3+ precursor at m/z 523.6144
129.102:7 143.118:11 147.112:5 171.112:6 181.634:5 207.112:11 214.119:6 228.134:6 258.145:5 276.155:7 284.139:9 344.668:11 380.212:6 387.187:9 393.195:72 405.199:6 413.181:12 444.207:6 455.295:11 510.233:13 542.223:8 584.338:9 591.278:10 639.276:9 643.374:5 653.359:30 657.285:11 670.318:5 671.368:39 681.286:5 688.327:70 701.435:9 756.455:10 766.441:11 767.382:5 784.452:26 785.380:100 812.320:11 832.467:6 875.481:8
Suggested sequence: KVNLESLPPWEEK [99%]
Modifications: none | Theoretical neutral mass: 1567.8246 Da | Explained intensity: 84% | Precursor neutral mass: 1567.821 Da
Matched peaks: [(129.102, "y1-H2O"), (147.112, "y1"), (214.119, "internal VN"), (228.134, "internal NL"), (258.145, "y2-H2O"), (276.155, "y2"), (284.139, "internal PW"), (344.668, "y5 2+"), (387.187, "y3-H2O"), (393.195, "y6 2+"), (405.199, "y3"), (413.181, "internal PWE"), (444.207, "internal NLES"), (455.295, "b4"), (510.233, "internal PPWE"), (542.223, "internal PWEE"), (584.338, "b5"), (591.278, "y4"), (639.276, "internal PPWEE"), (643.374, "a6"), (653.359, "b6-H2O"), (670.318, "y5-H2O"), (671.368, "b6"), (688.327, "y5"), (756.455, "a7"), (766.441, "b7-H2O"), (784.452, "b7"), (785.380, "y6")]

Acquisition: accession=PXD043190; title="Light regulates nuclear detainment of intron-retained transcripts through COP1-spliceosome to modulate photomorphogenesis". This sample is of Arabidopsis thaliana origin. Sample conditions: genotype: DCS1 overexpression (YFP tag); treatment: immunoprecipitation bait DCS1 (YFP tag). Digestion: trypsin. Instrument: Orbitrap Fusion; fragmentation: HCD.